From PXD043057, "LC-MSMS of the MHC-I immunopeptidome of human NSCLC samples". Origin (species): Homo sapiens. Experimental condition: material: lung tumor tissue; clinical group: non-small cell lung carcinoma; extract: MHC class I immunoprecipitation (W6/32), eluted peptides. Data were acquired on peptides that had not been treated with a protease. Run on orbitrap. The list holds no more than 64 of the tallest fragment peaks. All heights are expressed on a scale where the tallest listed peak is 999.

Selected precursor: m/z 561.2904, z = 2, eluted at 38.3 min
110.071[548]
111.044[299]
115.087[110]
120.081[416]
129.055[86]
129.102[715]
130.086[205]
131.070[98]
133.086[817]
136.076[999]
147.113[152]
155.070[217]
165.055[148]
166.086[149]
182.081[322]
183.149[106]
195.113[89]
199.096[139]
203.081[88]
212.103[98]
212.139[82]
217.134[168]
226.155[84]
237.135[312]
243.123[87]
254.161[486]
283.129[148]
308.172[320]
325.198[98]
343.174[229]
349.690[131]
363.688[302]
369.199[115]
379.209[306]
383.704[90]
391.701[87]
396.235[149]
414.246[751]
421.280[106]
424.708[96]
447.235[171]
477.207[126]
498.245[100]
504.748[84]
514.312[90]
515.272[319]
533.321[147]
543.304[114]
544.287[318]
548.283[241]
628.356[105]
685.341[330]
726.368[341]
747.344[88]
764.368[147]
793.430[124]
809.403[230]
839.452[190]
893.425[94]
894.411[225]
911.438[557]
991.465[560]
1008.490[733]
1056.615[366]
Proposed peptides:
* IPFRNPNTY, probability 99%
Modified residues: none
Theoretical neutral mass: 1120.5665 Da
Mass error: -0.3 ppm
Explained intensity: 35%
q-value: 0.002
Precursor neutral mass: 1120.566 Da
What each peak is: [(182.081, "y_1"), (283.129, "y_2"), (764.368, "y_6"), (911.438, "y_7"), (1008.490, "y_8"), (504.748, "y_8++"), (514.312, "b_4"), (628.356, "b_5"), (839.452, "b_7"), (747.344, "y_6-NH3"), (893.425, "y_7-H2O"), (894.411, "y_7-NH3"), (991.465, "y_8-NH3"), (183.149, "a_2"), (515.272, "internal PFRN"), (726.368, "internal PFRNPN"), (120.081, "immonium F"), (136.076, "immonium Y")]